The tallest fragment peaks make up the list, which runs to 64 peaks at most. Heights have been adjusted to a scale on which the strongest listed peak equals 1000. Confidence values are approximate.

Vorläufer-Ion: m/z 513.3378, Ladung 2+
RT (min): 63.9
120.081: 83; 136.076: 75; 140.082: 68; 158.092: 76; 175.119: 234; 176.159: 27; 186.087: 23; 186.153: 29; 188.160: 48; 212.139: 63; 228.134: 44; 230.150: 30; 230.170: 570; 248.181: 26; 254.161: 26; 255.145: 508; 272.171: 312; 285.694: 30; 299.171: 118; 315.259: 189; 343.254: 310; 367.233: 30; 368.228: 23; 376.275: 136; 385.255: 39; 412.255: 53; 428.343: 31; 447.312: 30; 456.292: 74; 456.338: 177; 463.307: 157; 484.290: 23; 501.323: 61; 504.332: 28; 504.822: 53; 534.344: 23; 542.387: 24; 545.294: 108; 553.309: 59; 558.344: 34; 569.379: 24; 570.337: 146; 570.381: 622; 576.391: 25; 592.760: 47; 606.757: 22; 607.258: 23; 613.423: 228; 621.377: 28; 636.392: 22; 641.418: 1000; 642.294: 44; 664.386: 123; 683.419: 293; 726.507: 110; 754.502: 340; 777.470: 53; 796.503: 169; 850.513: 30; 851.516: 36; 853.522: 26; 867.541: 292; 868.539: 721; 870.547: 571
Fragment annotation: 175.12 y1 +R | 272.17 y2 +P | 385.26 y3 +I | 456.29 y4 +A | 570.34 y5 +N | 683.42 y6 +I | 343.25 b1 +(+229.16)-L | 456.34 b2 +I | 570.38 b3 +N | 641.42 b4 +A | 754.50 b5 +I | 158.09 y1-NH3 | 254.16 y2-H2O | 255.15 y2-NH3 | 368.23 y3-NH3 | 553.31 y5-NH3 | 315.26 a1 | 428.34 a2 | 542.39 a3 | 613.42 a4 | 726.51 a5 | 504.33 precursor-H2O²⁺ | 504.82 precursor-NH3²⁺ | 186.09 int. NA | 228.13 int. IN | 299.17 int. INA | 412.26 int. INAI | 230.17 intact tag
Candidate: (+229.16)-LINAIPR
Conf.: very high
Modified residues: a TMT 6/10/11-plex tag on the N-terminus | Monoisotopic mass: 1024.6596 Da | Share of listed intensity explained: 63% | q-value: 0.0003 | Organism: Drosophila melanogaster

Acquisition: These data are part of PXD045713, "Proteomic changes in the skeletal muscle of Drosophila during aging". The sample material stems from Drosophila melanogaster. Sample details: run type: fraction series; strain: w1118; material: thorax (skeletal muscle), male; mixed conditions: age 1 week and 8 weeks; fraction: 10. The protein sample was treated with trypsin for digestion. Instrument: Orbitrap Fusion (fragmentation by HCD).